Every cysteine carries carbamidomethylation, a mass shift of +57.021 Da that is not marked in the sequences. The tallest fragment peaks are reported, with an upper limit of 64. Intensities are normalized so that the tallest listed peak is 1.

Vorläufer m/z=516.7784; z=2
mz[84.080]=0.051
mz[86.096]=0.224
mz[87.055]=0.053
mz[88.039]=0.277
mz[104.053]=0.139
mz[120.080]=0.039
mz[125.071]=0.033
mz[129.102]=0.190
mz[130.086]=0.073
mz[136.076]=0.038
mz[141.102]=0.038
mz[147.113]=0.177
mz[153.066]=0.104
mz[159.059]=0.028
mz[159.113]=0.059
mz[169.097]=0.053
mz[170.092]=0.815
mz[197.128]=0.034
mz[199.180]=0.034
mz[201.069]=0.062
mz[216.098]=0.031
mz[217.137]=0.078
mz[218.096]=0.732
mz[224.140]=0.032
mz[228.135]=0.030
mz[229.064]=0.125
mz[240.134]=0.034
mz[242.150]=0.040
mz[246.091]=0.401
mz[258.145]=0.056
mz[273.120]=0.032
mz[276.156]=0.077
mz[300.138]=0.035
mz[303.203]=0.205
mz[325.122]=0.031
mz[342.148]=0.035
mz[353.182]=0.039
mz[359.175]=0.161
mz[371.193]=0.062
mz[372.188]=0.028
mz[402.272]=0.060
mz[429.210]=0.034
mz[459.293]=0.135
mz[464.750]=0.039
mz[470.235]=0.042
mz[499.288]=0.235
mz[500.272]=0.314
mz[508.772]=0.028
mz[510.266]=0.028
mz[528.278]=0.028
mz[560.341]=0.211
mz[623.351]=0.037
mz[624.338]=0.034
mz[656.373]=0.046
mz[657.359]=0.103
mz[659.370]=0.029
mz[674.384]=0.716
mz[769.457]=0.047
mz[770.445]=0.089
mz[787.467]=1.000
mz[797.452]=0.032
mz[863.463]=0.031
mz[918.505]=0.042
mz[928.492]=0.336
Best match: NMLNTGVGVK
Match probability: 99%
Modified residues: none
Chemical formula: C43H77N13O14S
Error: -1.1 ppm
Explained intensity: 62%
Bonds covered: 8 of 9
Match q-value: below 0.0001
Measured neutral mass: 1031.542 Da
Residues the ladder does not order: G8-V9
Assigned peaks:
mz[84.080]=0.051 <immonium K-NH3>
mz[86.096]=0.224 <immonium L/I>
mz[87.055]=0.053 <a1>
mz[88.039]=0.277 <?>
mz[104.053]=0.139 <immonium M>
mz[120.080]=0.039 <?>
mz[125.071]=0.033 <?>
mz[129.102]=0.190 <y1-H2O>
mz[130.086]=0.073 <y1-NH3>
mz[136.076]=0.038 <?>
mz[141.102]=0.038 <?>
mz[147.113]=0.177 <y1>
mz[153.066]=0.104 <?>
mz[159.059]=0.028 <?>
mz[159.113]=0.059 <?>
mz[169.097]=0.053 <?>
mz[170.092]=0.815 <?>
mz[197.128]=0.034 <?>
mz[199.180]=0.034 <?>
mz[201.069]=0.062 <?>
mz[216.098]=0.031 <NT internal>
mz[217.137]=0.078 <?>
mz[218.096]=0.732 <a2>
mz[224.140]=0.032 <?>
mz[228.135]=0.030 <LN internal>
mz[229.064]=0.125 <b2-NH3>
mz[240.134]=0.034 <TGV-H2O internal>
mz[242.150]=0.040 <?>
mz[246.091]=0.401 <b2>
mz[258.145]=0.056 <TGV internal>
mz[273.120]=0.032 <NTG internal>
mz[276.156]=0.077 <?>
mz[300.138]=0.035 <?>
mz[303.203]=0.205 <y3>
mz[325.122]=0.031 <?>
mz[342.148]=0.035 <b3-NH3>
mz[353.182]=0.039 <?>
mz[359.175]=0.161 <b3>
mz[371.193]=0.062 <?>
mz[372.188]=0.028 <NTGV internal>
mz[402.272]=0.060 <y4>
mz[429.210]=0.034 <?>
mz[459.293]=0.135 <y5>
mz[464.750]=0.039 <?>
mz[470.235]=0.042 <?>
mz[499.288]=0.235 <?>
mz[500.272]=0.314 <?>
mz[508.772]=0.028 <?>
mz[510.266]=0.028 <?>
mz[528.278]=0.028 <?>
mz[560.341]=0.211 <y6>
mz[623.351]=0.037 <?>
mz[624.338]=0.034 <?>
mz[656.373]=0.046 <y7-H2O>
mz[657.359]=0.103 <y7-NH3>
mz[659.370]=0.029 <?>
mz[674.384]=0.716 <y7>
mz[769.457]=0.047 <y8-H2O>
mz[770.445]=0.089 <y8-NH3>
mz[787.467]=1.000 <y8>
mz[797.452]=0.032 <?>
mz[863.463]=0.031 <?>
mz[918.505]=0.042 <y9>
mz[928.492]=0.336 <?>

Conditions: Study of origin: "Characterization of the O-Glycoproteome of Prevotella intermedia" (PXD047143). Species of origin: Prevotella intermedia ATCC 25611 = DSM 20706. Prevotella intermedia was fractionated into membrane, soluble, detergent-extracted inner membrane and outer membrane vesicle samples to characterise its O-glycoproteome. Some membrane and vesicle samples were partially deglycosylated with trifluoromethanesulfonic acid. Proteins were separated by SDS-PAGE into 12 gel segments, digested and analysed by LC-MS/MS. The sample: strain: ATCC 25611. Peptides were generated by digestion with trypsin. Data acquired on Orbitrap Fusion Lumos.